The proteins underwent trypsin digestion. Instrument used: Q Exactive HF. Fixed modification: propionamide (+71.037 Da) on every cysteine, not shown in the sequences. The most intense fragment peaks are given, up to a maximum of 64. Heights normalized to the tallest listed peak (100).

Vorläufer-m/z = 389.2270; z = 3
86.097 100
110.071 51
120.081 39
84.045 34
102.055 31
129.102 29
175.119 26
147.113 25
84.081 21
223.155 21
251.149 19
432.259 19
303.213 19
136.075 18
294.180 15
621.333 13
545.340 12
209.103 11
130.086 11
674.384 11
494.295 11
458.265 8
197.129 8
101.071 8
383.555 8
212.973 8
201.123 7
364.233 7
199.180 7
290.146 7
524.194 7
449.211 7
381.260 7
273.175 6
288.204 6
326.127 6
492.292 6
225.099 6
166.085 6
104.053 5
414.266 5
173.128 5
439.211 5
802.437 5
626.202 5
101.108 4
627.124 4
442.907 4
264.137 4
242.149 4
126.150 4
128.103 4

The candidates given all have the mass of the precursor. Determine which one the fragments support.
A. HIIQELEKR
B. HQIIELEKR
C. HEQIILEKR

The answer is HIIQELEKR, option A.

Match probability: 99%
Ion assignments: 84.05 immonium E-H2O | 84.08 immonium K-NH3 | 86.10 immonium L/I | 101.07 immonium Q | 101.11 immonium K | 102.06 immonium E | 110.07 immonium H | 175.12 y(1) | 223.16 a(2) | 242.15 int. IQ | 251.15 b(2) | 273.18 y(4)^2 | 303.21 y(2) | 364.23 b(3) | 383.56 prec-NH3^3 | 432.26 y(3) | 458.27 y(7)^2 | 492.29 b(4) | 545.34 y(4) | 621.33 b(5) | 674.38 y(5) | 802.44 y(6)